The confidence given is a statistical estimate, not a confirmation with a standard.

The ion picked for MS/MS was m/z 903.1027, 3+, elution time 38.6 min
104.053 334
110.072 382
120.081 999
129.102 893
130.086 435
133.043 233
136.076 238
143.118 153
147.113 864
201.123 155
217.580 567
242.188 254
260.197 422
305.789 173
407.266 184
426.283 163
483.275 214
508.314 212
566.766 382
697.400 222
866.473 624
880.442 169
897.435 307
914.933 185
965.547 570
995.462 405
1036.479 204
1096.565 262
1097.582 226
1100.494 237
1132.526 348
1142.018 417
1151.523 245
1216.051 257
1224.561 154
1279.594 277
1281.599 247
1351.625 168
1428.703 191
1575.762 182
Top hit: [Carbamidomethyl]-LVRPEVDVMC[Carbamidomethyl]TAFHDNEETFLK (55%); or another sequence or form (45%)
Measured neutral mass: 2706.286 Da
Peaks accounted for:
immonium F 120.08
y_1-18 129.10
y_1 147.11
b_7 866.47
b_8 965.55
y_1-17 130.09
y_2 260.20
b_19-18(2+) 1142.02
y_8 995.46
immonium H 110.07
y_9(2+) 566.77
y_9 1132.53
immonium M 104.05
y_10 1279.59
b_20-17(2+) 1216.05
a_2 242.19
b_18(2+) 1100.49
immonium C(cam) 133.04
b_8(2+) 483.28
y_4 508.31
b_12 1428.70
y_3 407.27
b_13 1575.76
y_7 880.44
b_3 426.28
b_20(2+) 1224.56
a_1 143.12

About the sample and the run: The biological source of the sample is Homo sapiens. Sample details: material: HDL from plasma; clinical group: healthy control (potential kidney donor). Digestion protease: trypsin. Source instrument: Q Exactive.